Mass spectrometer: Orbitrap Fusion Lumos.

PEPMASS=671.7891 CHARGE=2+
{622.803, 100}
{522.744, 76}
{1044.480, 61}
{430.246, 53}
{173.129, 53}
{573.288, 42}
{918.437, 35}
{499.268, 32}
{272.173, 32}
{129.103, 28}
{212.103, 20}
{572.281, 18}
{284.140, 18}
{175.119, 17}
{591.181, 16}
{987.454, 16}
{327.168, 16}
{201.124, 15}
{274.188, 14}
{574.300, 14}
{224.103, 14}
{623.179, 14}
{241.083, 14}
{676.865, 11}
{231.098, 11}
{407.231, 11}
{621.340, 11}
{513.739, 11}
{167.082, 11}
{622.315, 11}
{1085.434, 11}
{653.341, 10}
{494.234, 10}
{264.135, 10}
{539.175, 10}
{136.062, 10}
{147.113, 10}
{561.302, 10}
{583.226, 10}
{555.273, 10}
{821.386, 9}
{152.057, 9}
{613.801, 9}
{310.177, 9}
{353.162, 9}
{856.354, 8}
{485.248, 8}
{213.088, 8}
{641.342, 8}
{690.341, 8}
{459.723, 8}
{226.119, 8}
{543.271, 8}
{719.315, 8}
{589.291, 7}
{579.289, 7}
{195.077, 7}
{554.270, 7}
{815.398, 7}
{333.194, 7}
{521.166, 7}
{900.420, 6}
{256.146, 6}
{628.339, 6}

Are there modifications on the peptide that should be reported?
Yes, the peptide has phosphorylation on S4.

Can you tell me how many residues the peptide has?
It contains 11 residues.

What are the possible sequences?
SIGS(ph)PMEEREK
Posterior probability: 99%

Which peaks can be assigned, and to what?
147.113: y(1); 561.302: y(4); 690.341: y(5); 821.386: y(6); 918.437: y(7); 459.723: y(7)++; 1085.434: y(8); 201.124: b(2); 129.103: y(1)-H2O; 900.420: y(7)-H2O; 987.454: y(8)-H3PO4; 494.234: y(8)-H3PO4++; 1044.480: y(9)-H3PO4; 522.744: y(9)-H3PO4++; 579.289: y(10)-H3PO4++; 327.168: b(4)-H3PO4; 173.129: a(2); 622.803: precursor-H3PO4++